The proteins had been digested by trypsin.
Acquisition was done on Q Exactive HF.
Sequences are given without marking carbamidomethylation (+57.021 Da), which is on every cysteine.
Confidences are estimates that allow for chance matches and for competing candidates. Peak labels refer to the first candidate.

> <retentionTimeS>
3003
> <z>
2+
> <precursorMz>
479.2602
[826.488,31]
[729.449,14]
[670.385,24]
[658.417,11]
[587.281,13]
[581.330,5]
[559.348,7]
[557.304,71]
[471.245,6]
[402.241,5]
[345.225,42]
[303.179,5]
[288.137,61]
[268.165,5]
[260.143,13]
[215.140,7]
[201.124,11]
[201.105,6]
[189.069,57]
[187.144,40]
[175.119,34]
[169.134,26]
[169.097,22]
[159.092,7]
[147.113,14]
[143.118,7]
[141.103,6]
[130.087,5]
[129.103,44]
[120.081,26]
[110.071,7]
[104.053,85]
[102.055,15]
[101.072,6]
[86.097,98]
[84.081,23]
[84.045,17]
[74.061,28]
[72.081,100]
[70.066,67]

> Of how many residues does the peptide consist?
Residue count: 9.

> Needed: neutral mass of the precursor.
In daltons, 956.506, from (m/z − 1.00728) × 2.

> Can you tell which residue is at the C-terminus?
R, arginine.

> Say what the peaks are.
70.066: Imm-P, 72.081: Imm-V, 86.097: Imm-L/I, 104.053: Imm-M, 175.119: y1, 189.069: b2, 260.143: a3, 288.137: b3, 345.225: y3, 557.304: y5, 670.385: y6

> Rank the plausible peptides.
MGVLPDGIR
Probability: 0.90
Also possible: none in contention

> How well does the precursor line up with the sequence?
The theoretical value, m/z 479.2629, yields a relative error of -5.7 ppm.

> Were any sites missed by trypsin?
It has none.

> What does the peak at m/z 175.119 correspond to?
m/z: 175.119 | Ion: y1 | Description: the last residue (R), charge 1+

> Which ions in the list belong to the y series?
y1, y3, y5 and y6.